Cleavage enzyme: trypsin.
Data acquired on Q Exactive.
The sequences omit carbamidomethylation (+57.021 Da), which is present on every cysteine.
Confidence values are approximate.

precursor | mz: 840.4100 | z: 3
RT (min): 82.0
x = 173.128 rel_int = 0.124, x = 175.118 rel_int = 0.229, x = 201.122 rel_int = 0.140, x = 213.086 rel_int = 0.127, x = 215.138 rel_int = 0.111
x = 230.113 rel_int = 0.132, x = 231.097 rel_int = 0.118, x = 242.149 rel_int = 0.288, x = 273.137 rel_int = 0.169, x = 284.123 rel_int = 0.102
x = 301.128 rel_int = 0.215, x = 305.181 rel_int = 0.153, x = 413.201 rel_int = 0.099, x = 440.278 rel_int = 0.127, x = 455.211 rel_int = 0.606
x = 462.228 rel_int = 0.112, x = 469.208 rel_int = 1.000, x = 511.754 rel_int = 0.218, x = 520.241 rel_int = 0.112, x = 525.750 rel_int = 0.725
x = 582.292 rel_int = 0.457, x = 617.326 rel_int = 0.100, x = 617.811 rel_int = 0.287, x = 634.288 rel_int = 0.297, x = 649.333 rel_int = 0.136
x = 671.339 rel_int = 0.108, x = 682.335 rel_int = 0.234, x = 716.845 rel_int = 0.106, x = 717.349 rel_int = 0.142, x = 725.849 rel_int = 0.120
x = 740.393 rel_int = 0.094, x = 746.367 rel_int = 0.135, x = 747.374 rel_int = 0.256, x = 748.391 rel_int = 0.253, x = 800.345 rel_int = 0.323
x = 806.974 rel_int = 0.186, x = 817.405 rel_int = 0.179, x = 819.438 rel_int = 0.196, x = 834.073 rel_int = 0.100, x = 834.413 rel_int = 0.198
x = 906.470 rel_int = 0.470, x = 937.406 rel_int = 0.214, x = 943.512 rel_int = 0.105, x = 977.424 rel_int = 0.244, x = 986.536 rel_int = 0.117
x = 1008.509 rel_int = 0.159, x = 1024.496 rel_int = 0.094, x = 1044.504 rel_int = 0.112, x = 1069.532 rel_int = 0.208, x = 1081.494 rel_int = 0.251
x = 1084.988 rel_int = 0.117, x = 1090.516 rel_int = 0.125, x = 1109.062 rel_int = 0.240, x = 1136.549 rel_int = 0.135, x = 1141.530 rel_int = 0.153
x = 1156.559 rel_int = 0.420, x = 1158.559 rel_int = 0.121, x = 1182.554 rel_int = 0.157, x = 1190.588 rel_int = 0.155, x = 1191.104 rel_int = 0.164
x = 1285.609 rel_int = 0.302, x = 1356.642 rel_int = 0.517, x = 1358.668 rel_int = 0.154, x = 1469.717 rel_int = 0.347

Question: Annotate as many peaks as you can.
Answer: 175.118 [y1 +R], 649.333 [y5], 748.391 [y6 +V], 819.438 [y7 +A], 906.470 [y8 +S], 1069.532 [y9 +Y], 1156.559 [y10 +S], 1285.609 [y11 +E], 1356.642 [y12 +A], 1469.717 [y13 +L], 800.345 [b6], 937.406 [b7 +H], 469.208 [b7++], 525.750 [b8++ +L], 582.292 [b9++ +L], 617.811 [b10++ +A], 682.335 [b11++ +E], 725.849 [b12++ +S], 1044.504 [y18-NH3++], 716.845 [b12-H2O++], 834.413 [precursor-H2O+++], 215.138 [int(LT)], 717.349 [b12-H2O++ M+1]

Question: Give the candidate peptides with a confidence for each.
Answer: EREEQQHLLAESYSAVMELTR - 0.99

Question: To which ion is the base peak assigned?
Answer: That peak, m/z 469.208, is b7++: the first 7 residues (EREEQQH), charge 2+.

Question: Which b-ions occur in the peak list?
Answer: b6, b7, b8, b9, b10, b11 and b12.